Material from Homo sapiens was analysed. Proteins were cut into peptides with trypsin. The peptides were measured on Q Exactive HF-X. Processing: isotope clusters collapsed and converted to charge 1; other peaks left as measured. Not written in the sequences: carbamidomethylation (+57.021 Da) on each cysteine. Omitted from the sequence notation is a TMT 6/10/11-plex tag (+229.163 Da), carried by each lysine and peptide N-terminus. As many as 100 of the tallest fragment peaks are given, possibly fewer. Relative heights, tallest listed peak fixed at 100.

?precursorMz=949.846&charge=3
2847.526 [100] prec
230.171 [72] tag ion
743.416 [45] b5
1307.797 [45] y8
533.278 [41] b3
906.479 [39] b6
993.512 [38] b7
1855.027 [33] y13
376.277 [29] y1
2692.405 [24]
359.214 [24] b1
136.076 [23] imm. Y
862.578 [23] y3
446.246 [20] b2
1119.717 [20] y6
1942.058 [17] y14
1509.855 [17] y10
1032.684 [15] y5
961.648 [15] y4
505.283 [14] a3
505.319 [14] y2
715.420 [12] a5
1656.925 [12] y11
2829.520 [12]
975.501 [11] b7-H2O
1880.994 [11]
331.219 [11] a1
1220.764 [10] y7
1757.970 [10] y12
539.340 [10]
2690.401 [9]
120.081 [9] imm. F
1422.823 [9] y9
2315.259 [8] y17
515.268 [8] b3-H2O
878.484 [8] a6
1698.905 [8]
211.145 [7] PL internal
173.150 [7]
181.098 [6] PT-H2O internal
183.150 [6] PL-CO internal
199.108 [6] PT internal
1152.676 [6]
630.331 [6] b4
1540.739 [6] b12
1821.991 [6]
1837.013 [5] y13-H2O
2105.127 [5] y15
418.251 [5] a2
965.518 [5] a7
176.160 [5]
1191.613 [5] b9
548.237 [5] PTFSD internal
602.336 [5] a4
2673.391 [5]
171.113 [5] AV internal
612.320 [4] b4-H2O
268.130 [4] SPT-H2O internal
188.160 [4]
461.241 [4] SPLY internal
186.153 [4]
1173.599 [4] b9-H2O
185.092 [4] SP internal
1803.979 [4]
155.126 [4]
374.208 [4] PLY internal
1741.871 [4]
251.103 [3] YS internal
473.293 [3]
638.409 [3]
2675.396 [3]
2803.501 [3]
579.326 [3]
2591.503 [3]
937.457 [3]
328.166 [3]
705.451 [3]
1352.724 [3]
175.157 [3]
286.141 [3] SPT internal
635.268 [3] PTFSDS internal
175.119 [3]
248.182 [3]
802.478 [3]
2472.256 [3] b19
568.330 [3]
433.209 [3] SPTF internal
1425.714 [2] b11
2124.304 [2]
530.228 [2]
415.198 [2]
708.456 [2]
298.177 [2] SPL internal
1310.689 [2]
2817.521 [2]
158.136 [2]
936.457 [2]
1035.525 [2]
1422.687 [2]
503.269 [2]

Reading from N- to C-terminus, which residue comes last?
Lysine, written K.

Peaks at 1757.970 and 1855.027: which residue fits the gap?
The gap comes to 97.057. The residue that fits is proline (P), residue mass 97.053.

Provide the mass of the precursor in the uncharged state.
2846.516 Da, calculated as (m/z − 1.00728) × 3.

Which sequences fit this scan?
ESSPLYSPTFSDSTSAVKEK (0.99)

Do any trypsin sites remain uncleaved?
1; cleavage was missed after K18.